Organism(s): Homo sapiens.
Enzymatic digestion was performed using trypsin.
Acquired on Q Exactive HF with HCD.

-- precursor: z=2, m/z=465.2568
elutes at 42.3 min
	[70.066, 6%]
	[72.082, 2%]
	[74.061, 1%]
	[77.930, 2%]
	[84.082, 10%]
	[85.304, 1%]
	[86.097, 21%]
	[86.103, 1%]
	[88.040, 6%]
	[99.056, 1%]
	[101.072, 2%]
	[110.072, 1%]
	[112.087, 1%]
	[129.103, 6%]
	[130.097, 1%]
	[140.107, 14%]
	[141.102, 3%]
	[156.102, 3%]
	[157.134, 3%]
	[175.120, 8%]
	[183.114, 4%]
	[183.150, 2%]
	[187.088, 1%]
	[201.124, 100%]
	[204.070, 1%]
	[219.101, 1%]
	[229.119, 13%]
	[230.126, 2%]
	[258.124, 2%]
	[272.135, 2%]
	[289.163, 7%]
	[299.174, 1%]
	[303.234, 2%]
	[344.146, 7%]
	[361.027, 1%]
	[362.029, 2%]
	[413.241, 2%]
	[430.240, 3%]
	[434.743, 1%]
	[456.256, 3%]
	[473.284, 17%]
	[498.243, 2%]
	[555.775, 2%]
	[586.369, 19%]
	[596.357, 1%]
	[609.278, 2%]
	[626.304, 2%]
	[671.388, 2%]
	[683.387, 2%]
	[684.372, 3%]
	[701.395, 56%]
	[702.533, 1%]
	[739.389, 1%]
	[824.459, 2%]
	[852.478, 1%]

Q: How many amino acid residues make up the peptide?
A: Length: 7 residues.

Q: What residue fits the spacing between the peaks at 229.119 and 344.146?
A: The gap equals 115.027 and corresponds to aspartate (D), which has a residue mass of 115.027.

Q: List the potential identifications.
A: DIDLK(+56.03)NR (fairly high, 90%)

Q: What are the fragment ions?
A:
ion	m/z
L/I immonium	86.097
a1	88.040
R-NH3 immonium	112.087
y1	175.120
a2	201.124
b2	229.119
y2-NH3	272.135
y2	289.163
K(+56.03)N internal	299.174
b3	344.146
DLK(+56.03) internal	413.241
parent-H2O++	456.256
y3	473.284
y4	586.369
y5-H2O	683.387
y5-NH3	684.372
y5	701.395